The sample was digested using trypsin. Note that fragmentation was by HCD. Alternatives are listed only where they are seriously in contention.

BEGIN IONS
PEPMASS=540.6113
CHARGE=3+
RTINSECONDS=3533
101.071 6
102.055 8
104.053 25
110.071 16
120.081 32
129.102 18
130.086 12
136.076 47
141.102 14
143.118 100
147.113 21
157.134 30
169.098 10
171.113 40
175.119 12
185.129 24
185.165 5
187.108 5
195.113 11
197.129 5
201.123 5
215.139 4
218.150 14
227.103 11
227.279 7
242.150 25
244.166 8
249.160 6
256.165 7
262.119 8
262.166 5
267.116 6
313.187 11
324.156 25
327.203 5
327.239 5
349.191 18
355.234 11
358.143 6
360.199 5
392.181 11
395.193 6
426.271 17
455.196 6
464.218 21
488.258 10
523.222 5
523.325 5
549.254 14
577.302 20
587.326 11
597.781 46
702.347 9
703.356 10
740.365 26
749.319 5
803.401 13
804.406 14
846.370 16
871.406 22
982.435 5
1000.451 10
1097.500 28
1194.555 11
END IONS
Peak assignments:
y1 +K 147.11
y2 +A 218.15
y3 +M 349.19
y4 +D 464.22
y5 +I 577.30
y6 +Y 740.37
y7 +M 871.41
y8 +E 1000.45
y9 +P 1097.50
y9 2+ 549.25
y10 +P 1194.56
y10 2+ 597.78
b2 +AV 171.11
b3 +A 242.15
b4 +I 355.23
b5 +A 426.27
b6 +P 523.33
y1-H2O 129.10
y1-NH3 130.09
y2-NH3 201.12
y8-H2O 982.44
a2 143.12
a4 327.24
internal AP-CO 141.10
internal AI-CO 157.13
internal AP 169.10
internal AI 185.13
internal PP 195.11
internal PE 227.10
internal AIA 256.17
internal PPE 324.16
internal PEM 358.14
internal YID 392.18
internal APPE 395.19
internal PPEM 455.20
internal MYID 523.22
internal PEMYID 749.32
immonium E 102.06
immonium M 104.05
immonium Y 136.08
First choice: AVAIAPPEMYIDMAK (almost certain)
Modified residues: none
Elemental formula: C73H118N16O21S2
Explained intensity: 76%
Precursor neutral mass: 1618.812 Da
Specificity: one end was not made by the enzyme
Residues the ladder does not order: A1-V2